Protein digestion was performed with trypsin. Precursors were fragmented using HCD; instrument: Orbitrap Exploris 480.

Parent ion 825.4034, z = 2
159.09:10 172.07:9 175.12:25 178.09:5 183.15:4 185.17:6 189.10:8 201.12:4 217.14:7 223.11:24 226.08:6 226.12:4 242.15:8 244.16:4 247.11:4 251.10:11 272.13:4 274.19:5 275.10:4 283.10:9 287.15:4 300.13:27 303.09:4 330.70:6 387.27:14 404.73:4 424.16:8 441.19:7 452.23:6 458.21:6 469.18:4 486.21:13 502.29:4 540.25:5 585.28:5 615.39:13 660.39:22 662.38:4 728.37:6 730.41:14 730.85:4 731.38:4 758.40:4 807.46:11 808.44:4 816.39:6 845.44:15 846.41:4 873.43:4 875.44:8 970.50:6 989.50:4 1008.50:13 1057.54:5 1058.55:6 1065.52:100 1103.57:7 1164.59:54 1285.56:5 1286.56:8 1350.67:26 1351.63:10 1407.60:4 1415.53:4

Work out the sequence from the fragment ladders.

The uncharged mass of the precursor at m/z 825.4034 (2+) is 1648.792 Da.

y ladder (C-terminus first), start = water + proton (19.018):
y1 175.12: +156.10 = R
y2 274.19: +99.07 = V
y3 387.27: +113.08 = L/I
y5 615.39: +228.12 = perhaps D + L/I, or E + V (order unknown)
y6 730.41: +115.02 = D
y7 845.44: +115.03 = D
y8 1008.50: +163.06 = Y
y9 1065.52: +57.02 = G
y10 1164.59: +99.07 = V
y11 1350.67: +186.08 = W
Subtract the last y ion from the whole peptide (MH+): 299.13 = residues left unassigned

We read the b series from the N-terminus, starting from a proton (1.007):
b2 172.07: +171.06 = perhaps G + N (order unknown)
b3 300.13: +128.06 = Q
b4 486.21: +186.08 = W
b5 585.28: +99.07 = V

Putting the steps together: [171.06 Da]QWVGYDD[228.12 Da]LVR. This is not a full sequence. Any L could be I.

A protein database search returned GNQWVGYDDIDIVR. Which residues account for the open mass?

- GN: calculated 171.064, observed 171.06
- ID: calculated 228.111, observed 228.12
Peptide mass: 1648.785 Da (calculated).

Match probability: 99%
Peak annotations: 159.09 is imm. W; 172.07 is b2; 175.12 is y1; 272.13 is a3; 274.19 is y2; 283.10 is b3-17; 300.13 is b3; 387.27 is y3; 458.21 is a4; 469.18 is b4-17; 486.21 is b4; 585.28 is b5; 615.39 is y5; 730.41 is y6; 816.39 is prec-18^2+; 845.44 is y7; 1008.50 is y8; 1065.52 is y9; 1164.59 is y10; 1350.67 is y11